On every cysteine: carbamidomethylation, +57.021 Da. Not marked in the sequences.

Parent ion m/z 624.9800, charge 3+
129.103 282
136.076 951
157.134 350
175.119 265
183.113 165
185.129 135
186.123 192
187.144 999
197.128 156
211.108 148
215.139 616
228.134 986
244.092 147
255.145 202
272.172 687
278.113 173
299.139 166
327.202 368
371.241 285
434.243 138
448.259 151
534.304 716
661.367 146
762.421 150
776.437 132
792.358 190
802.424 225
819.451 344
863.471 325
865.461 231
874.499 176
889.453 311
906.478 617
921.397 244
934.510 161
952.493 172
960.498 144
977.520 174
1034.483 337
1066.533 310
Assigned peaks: y1 +R 175.119, y2 +P 272.172, y3 +V 371.241, y3++ 186.123, y4 +Y 534.304, y6 +GK(carb) 762.421, y7 +G 819.451, y8 +S 906.478, y9 +A 977.520, b2 +IN 228.134, b3 +V 327.202, y2-NH3 255.145, y7-NH3 802.424, y8-NH3 889.453, y9-NH3 960.498, b2-NH3 211.108, int VP 197.128, int NE 244.092, int YN 278.113, int K(carb)YV 434.243, imm Y 136.076
Peptide: INVYYNEASGGK(carb)YVPR 0.90
Modifications: carbamylation on K12 | Elemental formula: C84H125N23O26 | Intensity explained: 58% | Bonds covered: 10 of 15 | Source protein: Tubulin beta chain (DPMN_108108, A0A9D4K800) | Taxon: Dreissena polymorpha | Observed mass: 1871.918 Da | Order not fixed by the main ion series: I1-N2, Y4-E7, G11-K12

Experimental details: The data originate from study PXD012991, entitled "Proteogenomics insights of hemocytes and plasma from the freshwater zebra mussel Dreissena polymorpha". The sample was sourced from Dreissena polymorpha. Proteolysis: trypsin. Analysis was carried out on Q Exactive.